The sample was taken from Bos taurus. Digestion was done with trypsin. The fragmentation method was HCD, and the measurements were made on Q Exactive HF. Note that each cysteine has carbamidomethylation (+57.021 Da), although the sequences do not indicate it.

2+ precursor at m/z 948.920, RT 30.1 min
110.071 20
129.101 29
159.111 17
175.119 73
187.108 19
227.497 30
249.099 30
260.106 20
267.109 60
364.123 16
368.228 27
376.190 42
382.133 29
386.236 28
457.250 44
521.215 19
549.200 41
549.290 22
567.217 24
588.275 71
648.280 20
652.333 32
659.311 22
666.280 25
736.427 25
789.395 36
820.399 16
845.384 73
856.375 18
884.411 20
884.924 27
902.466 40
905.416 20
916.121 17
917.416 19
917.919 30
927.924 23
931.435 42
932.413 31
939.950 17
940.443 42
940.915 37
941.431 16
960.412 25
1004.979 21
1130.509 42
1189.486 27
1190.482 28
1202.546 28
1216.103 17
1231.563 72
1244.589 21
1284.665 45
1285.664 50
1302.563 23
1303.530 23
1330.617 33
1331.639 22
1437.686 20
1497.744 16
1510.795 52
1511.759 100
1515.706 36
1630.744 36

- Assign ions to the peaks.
  imm(H)	110.071
y1	175.119
b2-H2O	249.099
b2	267.109
b3-H2O	364.123
y3	376.190
b3	382.133
b5-H2O	549.200
b5	567.217
y5	588.275
b6-H2O	648.280
y6	659.311
b6	666.280
y7	845.384
y16++	884.411
y8	960.412
y10	1130.509
y11	1231.563
y12	1330.617
y14	1515.706
y15	1630.744

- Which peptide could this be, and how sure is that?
  * EHN[Deamidated]GQVTGIDWAPDSNR - 0.99